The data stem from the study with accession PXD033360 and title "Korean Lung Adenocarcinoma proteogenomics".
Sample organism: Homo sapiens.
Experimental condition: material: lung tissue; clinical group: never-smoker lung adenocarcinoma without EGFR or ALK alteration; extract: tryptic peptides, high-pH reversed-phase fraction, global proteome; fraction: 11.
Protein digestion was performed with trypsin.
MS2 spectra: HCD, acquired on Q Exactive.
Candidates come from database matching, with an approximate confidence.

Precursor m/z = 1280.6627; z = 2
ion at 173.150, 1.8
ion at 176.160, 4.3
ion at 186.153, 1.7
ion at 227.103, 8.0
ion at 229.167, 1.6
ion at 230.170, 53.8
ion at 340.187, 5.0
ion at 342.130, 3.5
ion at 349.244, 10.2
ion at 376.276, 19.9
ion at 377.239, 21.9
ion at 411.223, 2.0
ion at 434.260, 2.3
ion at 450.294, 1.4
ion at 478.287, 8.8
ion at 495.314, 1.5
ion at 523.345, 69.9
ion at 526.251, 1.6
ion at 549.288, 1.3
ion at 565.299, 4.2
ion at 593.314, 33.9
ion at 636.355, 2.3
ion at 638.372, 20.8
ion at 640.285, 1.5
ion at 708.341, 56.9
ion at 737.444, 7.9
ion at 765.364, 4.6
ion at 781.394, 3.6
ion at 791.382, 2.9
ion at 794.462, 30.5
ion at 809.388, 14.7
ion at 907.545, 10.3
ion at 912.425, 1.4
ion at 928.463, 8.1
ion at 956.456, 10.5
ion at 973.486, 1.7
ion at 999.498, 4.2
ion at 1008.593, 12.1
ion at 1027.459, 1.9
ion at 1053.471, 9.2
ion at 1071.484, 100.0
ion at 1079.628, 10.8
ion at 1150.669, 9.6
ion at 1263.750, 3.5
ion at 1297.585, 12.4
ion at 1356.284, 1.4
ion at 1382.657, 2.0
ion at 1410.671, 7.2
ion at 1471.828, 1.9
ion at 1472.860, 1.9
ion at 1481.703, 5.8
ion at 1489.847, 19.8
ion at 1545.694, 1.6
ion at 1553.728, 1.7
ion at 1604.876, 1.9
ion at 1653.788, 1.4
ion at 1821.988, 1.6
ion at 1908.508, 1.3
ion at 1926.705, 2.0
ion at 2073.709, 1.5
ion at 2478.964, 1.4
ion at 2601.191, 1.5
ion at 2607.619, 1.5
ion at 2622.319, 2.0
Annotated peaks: y1+ +K(tmt) at 376.276, y2+ +F at 523.345, y3+ +D at 638.372, y4+ +V at 737.444, y5+ +G at 794.462, y6+ +I at 907.545, y7+ +T at 1008.593, y8+ +A at 1079.628, y9+ +A at 1150.669, y10+ +L at 1263.750, y12+ +PE at 1489.847, y13+ +D at 1604.876, b1+ +(tmt)-F at 377.239, b2+ +T at 478.287, b3+ +D at 593.314, b4+ +D at 708.341, b5+ +T at 809.388, b6+ +F at 956.456, b7+ +D at 1071.484, b9+ +PE at 1297.585, b10+ +L at 1410.671, b11+ +A at 1481.703, b13+ +AT at 1653.788, y12-H2O+ at 1471.828, b5-H2O+ at 791.382, b7-H2O+ at 1053.471, a1+ at 349.244, a2+ at 450.294, a5+ at 781.394, a6+ at 928.463, internal PE at 227.103, internal PEL at 340.187, internal DPE at 342.130, internal PELA at 411.223, whole tag at 230.170
Possible sequences: {"(tmt)-FTDDTFDPELAATIGVDFK(tmt)": "secure"}
Formula: C112[13C]8H180N22[15N]2O37
Calculated mass: 2559.3150 Da
Mass error: -1.6 ppm
Intensity explained: 91%
Bond coverage: 17 of 18
Taxon: Homo sapiens